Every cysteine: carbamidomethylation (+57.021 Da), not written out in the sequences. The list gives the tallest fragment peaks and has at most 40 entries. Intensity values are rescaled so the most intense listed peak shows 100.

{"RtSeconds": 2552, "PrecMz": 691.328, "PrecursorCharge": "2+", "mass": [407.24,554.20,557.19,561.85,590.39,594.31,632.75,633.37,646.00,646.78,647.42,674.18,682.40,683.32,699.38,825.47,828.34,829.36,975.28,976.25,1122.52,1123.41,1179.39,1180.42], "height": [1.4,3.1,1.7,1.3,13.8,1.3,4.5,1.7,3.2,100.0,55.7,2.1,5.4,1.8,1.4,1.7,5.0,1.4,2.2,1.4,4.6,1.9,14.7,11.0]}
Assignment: CPADIAAEFFGIA
ID confidence: probable
Modifications: only the fixed ones | Formula: C63H92N14O19S | Theoretical neutral mass: 1380.6384 Da | Share of listed intensity explained: 20% | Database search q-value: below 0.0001 | Residues whose order the peaks leave open: C1-A7, I12-A13
Ions assigned: 407.24 -> y4+ | 554.20 -> y5+ | 699.38 -> b7+ | 828.34 -> b8+ | 975.28 -> b9+ | 1122.52 -> b10+ | 1179.39 -> b11+ | 829.36 -> b8+ 13C | 976.25 -> b9+ 13C | 1123.41 -> b10+ 13C | 1180.42 -> b11+ 13C

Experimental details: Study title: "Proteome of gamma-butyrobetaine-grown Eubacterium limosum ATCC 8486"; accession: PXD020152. Sample source (organism): Eubacterium limosum. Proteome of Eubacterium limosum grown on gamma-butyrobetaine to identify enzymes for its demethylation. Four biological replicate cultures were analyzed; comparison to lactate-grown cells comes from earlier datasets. Sample details: strain: ATCC 8486; genome: CP019962.1; material: cells; treatment: gamma-butyrobetaine as growth substrate; dose: 50 mM; medium: defined anaerobic low salt medium. The digesting enzyme was trypsin. Source instrument: Orbitrap Fusion. Fragments were measured at unit resolution, so match them within 0.5 m/z.